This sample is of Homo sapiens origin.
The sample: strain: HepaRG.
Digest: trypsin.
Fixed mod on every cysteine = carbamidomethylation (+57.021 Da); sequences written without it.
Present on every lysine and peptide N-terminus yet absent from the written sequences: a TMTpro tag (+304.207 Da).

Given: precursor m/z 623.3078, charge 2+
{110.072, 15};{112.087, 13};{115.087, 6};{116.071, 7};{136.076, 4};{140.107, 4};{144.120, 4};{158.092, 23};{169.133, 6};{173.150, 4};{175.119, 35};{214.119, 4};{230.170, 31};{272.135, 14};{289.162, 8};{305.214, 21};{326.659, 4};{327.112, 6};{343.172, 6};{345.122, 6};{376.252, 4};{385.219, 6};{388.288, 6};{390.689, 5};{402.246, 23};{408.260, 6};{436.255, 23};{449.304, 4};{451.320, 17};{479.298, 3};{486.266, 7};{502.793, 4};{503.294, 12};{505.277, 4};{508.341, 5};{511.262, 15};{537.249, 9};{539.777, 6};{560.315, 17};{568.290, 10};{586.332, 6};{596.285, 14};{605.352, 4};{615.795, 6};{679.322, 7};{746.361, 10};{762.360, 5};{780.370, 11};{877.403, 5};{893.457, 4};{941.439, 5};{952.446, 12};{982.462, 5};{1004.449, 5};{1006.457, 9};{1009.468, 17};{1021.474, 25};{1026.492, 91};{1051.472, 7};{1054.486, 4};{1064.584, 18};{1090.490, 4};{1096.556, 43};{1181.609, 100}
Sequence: MCM[Oxidation]TLGGR, very high, 99%
Modifications: oxidation on M3
Formula: C43[13C]7H89N13[15N]2O15S3
Theoretical neutral mass: 1244.6000 Da
Error: +0.8 ppm
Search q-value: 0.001
Observed mass: 1244.601 Da
Marked peaks:
* 112.087 = imm R-NH3
* 158.092 = y1-NH3
* 175.119 = y1
* 272.135 = y3-NH3
* 289.162 = y3
* 305.214 = intact tag
* 385.219 = y4-NH3
* 402.246 = y4
* 408.260 = a1
* 436.255 = b1
* 486.266 = y5-NH3
* 503.294 = y5
* 568.290 = a2
* 586.332 = y6-CH4SO
* 596.285 = b2
* 679.322 = b3-CH4SO
* 746.361 = y7-CH4SO
* 780.370 = b4-CH4SO
* 893.457 = b5-CH4SO